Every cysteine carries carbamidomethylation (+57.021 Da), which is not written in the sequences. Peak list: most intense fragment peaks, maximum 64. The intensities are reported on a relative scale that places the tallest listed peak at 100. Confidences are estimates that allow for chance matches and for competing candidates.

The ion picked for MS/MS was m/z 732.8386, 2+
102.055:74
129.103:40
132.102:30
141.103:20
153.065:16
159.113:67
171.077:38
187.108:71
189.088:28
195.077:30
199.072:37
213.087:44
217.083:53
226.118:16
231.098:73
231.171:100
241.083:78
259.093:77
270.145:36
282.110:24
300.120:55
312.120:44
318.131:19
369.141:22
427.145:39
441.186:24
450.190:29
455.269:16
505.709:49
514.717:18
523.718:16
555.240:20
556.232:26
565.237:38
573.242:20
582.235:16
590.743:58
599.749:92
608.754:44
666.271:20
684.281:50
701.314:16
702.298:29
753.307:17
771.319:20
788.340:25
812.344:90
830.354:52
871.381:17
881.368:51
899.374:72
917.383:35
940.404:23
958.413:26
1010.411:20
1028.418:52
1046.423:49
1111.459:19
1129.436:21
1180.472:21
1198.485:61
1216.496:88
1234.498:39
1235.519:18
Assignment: EEADKEQSETSVL (0.99)
Elemental formula: C59H97N15O28
Theoretical neutral mass: 1463.6627 Da
Cleavages seen: 7 of 12
Species: Homo sapiens
Observed mass: 1463.663 Da
Fragment assignments: 102.055 is a1, 132.102 is y1, 159.113 is int. SV-CO, 171.077 is int. TS-H2O, 187.108 is int. SV, 189.088 is int. TS, 199.072 is int. SE-H2O, 217.083 is int. SE, 231.098 is a2, 231.171 is y2, 241.083 is b2-H2O, 259.093 is b2, 300.120 is int. SET-H2O, 312.120 is b3-H2O, 318.131 is int. SET, 427.145 is b4-H2O, 450.190 is b8-H2O²⁺, 514.717 is b9-H2O²⁺, 523.718 is b9²⁺, 555.240 is b5-H2O, 556.232 is b5-NH3, 565.237 is b10-H2O²⁺, 608.754 is b11-H2O²⁺, 684.281 is b6-H2O, 702.298 is b6, 812.344 is b7-H2O, 830.354 is b7, 899.374 is b8-H2O, 917.383 is b8, 1028.418 is b9-H2O, 1046.423 is b9, 1216.496 is b11-H2O, 1234.498 is b11

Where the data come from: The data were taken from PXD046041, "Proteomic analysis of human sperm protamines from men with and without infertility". This sample is of Homo sapiens origin. Hypotonic sperm lysis, reduction/alkylation, HCl acid extraction and TCA precipitation of protamines; SDS-PAGE protamine 1/2 bands digested with trypsin, chymotrypsin or elastase; nanoLC C18 30 min gradient, Orbitrap Fusion Lumos data-dependent MS/MS. Experimental condition: material: sperm; extract: acid-extracted protamines, gel bands of protamine 1 and 2. The proteins had been digested by trypsin. The mass spectrometer was Orbitrap Fusion Lumos.